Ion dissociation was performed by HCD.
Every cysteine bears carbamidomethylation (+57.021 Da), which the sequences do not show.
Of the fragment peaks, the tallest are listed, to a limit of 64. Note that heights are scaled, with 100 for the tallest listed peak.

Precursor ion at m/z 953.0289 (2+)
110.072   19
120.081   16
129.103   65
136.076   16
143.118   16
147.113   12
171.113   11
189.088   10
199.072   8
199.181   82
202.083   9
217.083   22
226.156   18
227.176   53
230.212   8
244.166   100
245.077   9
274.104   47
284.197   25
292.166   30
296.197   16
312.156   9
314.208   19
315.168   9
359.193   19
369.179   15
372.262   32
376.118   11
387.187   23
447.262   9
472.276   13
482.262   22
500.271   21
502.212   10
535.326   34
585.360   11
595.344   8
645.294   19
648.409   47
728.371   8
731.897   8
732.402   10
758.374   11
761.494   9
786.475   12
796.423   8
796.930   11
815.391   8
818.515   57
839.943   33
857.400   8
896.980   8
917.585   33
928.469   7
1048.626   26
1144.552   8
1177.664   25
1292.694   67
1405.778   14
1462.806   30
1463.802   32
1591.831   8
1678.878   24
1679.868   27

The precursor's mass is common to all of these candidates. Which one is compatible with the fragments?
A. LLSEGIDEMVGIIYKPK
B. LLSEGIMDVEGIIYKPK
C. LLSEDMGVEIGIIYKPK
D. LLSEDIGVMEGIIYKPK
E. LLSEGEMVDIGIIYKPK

A - LLSEGIDEMVGIIYKPK.

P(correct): 0.99
Assigned peaks: {"y1": 147.113, "y2": 244.166, "y3": 372.262, "y4": 535.326, "y5": 648.409, "y6": 761.494, "y7": 818.515, "y8": 917.585, "y9": 1048.626, "y10": 1177.664, "y11": 1292.694, "y12": 1405.778, "y13": 1462.806, "y14": 1591.831, "y14^2": 796.423, "y15": 1678.878, "y15^2": 839.943, "b2": 227.176, "b3": 314.208, "b5": 500.271, "b11": 1144.552, "y1-H2O": 129.103, "y2-H2O": 226.156, "b3-H2O": 296.197, "b5-H2O": 482.262, "b6-H2O": 595.344, "a2": 199.181, "a5": 472.276, "internal GI-CO": 143.118, "internal GI": 171.113, "internal SE-CO": 189.088, "internal SE-H2O": 199.072, "internal SE": 217.083, "internal DE": 245.077, "internal SEG": 274.104, "internal GII": 284.197, "internal YK": 292.166, "internal DEM": 376.118, "internal LSEG": 387.187, "internal GIIY": 447.262, "imm(Y)": 136.076, "y14^2 13C": 796.930, "y13 13C": 1463.802, "y15 13C": 1679.868}